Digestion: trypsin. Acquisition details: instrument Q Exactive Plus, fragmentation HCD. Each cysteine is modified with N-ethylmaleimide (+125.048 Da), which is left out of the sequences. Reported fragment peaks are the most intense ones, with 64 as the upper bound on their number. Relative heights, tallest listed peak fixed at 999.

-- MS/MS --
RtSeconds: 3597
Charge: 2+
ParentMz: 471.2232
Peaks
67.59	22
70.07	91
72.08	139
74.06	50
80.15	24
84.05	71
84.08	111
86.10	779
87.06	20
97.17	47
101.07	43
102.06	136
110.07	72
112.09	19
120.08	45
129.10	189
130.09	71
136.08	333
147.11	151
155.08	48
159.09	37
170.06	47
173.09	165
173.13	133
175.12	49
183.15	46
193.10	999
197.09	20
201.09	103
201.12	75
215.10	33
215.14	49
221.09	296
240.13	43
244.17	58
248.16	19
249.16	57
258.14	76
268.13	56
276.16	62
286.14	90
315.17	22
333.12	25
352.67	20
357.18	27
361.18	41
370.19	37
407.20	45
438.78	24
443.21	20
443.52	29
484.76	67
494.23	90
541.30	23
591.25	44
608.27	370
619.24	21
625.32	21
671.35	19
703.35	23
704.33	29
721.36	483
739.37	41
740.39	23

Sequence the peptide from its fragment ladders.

For precursor m/z 471.2232 and charge 2+: neutral mass 940.432 Da.

y series, reading in from the C-terminus, initial value water plus a proton (19.018):
y1 147.11: +128.09 = K
y2 276.16: +129.05 = E
y3 407.20: +131.04 = M
y4 494.23: +87.03 = S
y5 608.27: +114.04 = N
y6 721.36: +113.09 = L/I
The gap from the last y ion to the whole peptide (MH+) is 220.08, which corresponds to a mass that would fit G + Y

These steps get as far as [220.08]LNSMEK, leaving the gaps open. Mass does not tell L from I, so L stands for either.

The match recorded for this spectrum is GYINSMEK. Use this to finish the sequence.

GY weighs 220.085, for the gap of 220.08.
The peptide's calculated mass is 940.432 Da.

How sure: firm, 99%
Assignments: 84.05 imm(E-H2O) | 84.08 imm(K-NH3) | 86.10 imm(L/I) | 87.06 imm(N) | 102.06 imm(E) | 129.10 y1-H2O | 130.09 y1-NH3 | 136.08 imm(Y) | 147.11 y1 | 193.10 a2 | 221.09 b2 | 258.14 y2-H2O | 276.16 y2 | 315.17 internal-INS | 333.12 internal-NSM | 352.67 y6-NH3²⁺ | 361.18 y6²⁺ | 407.20 y3 | 494.23 y4 | 591.25 y5-NH3 | 608.27 y5 | 703.35 y6-H2O | 704.33 y6-NH3 | 721.36 y6